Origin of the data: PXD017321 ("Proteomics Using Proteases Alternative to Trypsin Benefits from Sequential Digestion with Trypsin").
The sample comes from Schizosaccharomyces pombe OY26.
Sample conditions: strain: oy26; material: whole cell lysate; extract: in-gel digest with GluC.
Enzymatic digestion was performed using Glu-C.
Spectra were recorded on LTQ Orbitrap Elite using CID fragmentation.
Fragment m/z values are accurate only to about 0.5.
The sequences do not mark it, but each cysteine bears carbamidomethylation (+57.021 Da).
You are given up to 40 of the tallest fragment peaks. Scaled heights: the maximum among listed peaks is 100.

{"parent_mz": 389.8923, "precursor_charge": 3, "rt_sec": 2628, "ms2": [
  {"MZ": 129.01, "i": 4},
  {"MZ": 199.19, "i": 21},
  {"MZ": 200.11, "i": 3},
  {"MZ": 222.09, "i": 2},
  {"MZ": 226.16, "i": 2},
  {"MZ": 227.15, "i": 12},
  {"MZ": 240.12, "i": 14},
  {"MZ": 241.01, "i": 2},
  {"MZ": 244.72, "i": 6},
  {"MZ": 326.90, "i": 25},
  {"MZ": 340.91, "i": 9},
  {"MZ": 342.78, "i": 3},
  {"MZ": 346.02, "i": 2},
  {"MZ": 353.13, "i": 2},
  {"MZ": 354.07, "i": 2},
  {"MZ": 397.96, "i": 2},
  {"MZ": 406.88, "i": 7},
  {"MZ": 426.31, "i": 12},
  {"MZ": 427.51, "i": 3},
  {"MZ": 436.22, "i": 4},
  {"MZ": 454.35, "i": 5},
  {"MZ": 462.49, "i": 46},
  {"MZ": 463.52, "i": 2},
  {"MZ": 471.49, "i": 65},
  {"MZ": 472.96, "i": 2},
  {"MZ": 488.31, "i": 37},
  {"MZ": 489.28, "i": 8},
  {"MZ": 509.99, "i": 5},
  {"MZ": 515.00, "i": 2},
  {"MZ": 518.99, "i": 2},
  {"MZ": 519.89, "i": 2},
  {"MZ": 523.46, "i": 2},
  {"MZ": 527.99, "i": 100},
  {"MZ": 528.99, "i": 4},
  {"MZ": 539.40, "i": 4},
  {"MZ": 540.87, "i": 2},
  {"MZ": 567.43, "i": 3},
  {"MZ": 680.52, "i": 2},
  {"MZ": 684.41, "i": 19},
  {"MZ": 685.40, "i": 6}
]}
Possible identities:
1. ILEKPVPKDE (confidence 99%)
Mods: none
Calculated monoisotopic mass: 1166.6547 Da
Precursor error: +0.3 ppm
Explained intensity: 75%
Cleavages seen: 5 of 9
Measured neutral mass: 1166.655 Da
Residues whose order the peaks leave open: P5-V6, P7-E10
Ion assignments: 527.99 (y_9^2), 471.49 (y_8^2), 462.49 (y_8-H2O^2), 488.31 (y_4), 199.19 (a_2), 684.41 (y_6), 227.15 (b_2), 340.91 (b_6^2), 489.28 (y_4 isotope), 406.88 (y_7^2), 244.72 (y_4^2), 685.40 (y_6 isotope), 342.78 (y_6^2), 680.52 (b_6)